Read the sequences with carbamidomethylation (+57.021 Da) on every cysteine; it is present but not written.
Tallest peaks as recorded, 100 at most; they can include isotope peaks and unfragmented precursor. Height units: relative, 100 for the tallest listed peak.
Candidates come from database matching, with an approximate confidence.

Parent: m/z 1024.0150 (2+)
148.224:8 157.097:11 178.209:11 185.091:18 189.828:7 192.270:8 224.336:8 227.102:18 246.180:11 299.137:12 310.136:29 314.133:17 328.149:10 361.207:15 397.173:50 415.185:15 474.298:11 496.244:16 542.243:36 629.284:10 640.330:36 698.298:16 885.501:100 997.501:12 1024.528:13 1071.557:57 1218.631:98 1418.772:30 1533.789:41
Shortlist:
1. SPETVDSIFGEPSNLIDVK [99%]
Precursor mass error: -0.1 ppm | Explained intensity: 92% | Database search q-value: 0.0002 | Source protein: AT-rich interactive domain-containing protein 4A isoform X2 (LOC113504862, A0A7E5WQX1) | Location: 1309-1327 | Protein's organism: Trichoplusia ni | Observed mass: 2046.015 Da | Residues the ladder does not order: S1-P2, S7-I8, G10-E11, P12-L15, V18-K19
Assigned peaks: 157.097: a2 | 185.091: b2 | 227.102: internal PE | 246.180: y2 | 299.137: internal PSN | 310.136: internal PET-H2O | 314.133: b3 | 328.149: internal PET | 361.207: y3 | 397.173: b4-H2O | 415.185: b4 | 474.298: y4 | 496.244: b5-H2O | 542.243: internal PETVD | 629.284: b6 | 640.330: internal PSNLID | 698.298: b7-H2O | 885.501: y8 | 997.501: y9-NH3 | 1071.557: y10 | 1218.631: y11 | 1418.772: y13 | 1533.789: y14

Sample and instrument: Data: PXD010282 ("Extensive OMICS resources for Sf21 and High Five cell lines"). Species in the dataset: Spodoptera frugiperda and Trichoplusia ni. Sample details: strain: High Five; material: cells; extract: tryptic peptides, high pH reversed-phase prefractionated; method: MaxQuant Andromeda peak list, HCD FTMS. Enzyme: trypsin. Fragment m/z values are singly charged equivalents where a charge could be assigned, and as recorded otherwise.